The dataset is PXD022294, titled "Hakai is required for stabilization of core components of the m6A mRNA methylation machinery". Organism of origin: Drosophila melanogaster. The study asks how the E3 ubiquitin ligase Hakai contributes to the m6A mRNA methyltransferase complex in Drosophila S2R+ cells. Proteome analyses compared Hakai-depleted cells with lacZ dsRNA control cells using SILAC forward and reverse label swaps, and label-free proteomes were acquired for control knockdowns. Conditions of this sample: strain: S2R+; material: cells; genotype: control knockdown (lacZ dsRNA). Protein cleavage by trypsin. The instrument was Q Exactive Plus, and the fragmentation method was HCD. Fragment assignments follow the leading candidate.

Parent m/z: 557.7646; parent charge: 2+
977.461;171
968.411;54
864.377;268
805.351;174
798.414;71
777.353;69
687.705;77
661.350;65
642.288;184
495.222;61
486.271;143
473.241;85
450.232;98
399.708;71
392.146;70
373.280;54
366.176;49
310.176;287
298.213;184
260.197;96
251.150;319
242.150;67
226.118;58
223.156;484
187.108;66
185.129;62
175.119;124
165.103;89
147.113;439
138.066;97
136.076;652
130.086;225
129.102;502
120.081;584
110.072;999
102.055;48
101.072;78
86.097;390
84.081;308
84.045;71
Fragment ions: y1 (147.113), y2 (310.176), y3 (473.241), y6 (864.377), y7 (977.461), b2 (251.150), b3 (366.176), b4 (495.222), b5 (642.288), b6 (805.351), b7 (968.411), y1-H2O (129.102), y1-NH3 (130.086), a2 (223.156), a6 (777.353), int(DEF) (392.146), imm(E-H2O) (84.045), imm(K-NH3) (84.081), imm(L/I) (86.097), imm(E) (102.055), imm(H) (110.072), imm(F) (120.081), imm(Y) (136.076)
Top hit: HIDEFYYK
P(correct): 0.99
Alternatives: -
Mods: none; Calculated mass: 1113.5131 Da; Matched intensity: 81%; Backbone bonds with an ion: 7 of 7; Protein: Integrator complex assembly factor Brat1 (Brat1, Q9VDE8); Protein's organism: Drosophila melanogaster; Neutral mass: 1113.515 Da; Order not fixed by the main ion series: none